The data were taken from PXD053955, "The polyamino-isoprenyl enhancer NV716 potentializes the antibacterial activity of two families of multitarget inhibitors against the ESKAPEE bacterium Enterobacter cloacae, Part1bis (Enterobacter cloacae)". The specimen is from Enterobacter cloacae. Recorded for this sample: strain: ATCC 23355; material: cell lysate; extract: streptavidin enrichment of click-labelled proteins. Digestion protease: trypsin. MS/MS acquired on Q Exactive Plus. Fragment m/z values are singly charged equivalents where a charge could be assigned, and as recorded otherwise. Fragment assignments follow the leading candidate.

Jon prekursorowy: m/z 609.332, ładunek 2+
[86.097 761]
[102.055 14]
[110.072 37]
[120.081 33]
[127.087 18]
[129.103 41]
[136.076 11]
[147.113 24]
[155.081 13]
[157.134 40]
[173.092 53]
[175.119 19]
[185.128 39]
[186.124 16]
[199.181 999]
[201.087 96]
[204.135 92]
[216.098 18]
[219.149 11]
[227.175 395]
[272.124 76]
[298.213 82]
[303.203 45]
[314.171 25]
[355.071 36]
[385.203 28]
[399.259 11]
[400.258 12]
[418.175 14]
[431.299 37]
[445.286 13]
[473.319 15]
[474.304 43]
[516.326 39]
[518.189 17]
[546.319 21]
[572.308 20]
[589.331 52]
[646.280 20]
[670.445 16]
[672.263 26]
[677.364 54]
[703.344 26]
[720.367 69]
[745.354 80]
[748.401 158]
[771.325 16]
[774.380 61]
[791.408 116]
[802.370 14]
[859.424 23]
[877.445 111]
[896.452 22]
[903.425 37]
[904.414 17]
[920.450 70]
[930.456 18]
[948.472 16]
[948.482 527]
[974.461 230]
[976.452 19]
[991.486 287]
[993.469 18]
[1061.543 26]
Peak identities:
ion	m/z
y1	147.113
y2	204.135
y3	303.203
y4	474.304
y5	589.331
y6	720.367
y7	791.408
y8	920.450
y9	991.486
b2	227.175
b3	298.213
y1-H2O	129.103
y2-H2O	186.124
y5-NH3	572.308
y6-NH3	703.344
y7-NH3	774.380
y8-NH3	903.425
y9-NH3	974.461
a2	199.181
int. IA-CO	157.134
int. AE-CO	173.092
int. IA	185.128
int. AE	201.087
int. AEA	272.124
int. IAE	314.171
int. MDK[+43.0058]	418.175
imm(L/I)	86.097
imm(E)	102.055
Hits:
1) LIAEAMDK[+43.0058]VGK (high, 90%)
Elemental formula: C52H92N14O17S | Monoisotopic mass: 1216.6486 Da | Explained intensity: 71% | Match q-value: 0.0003 | Order not fixed by the main ion series: none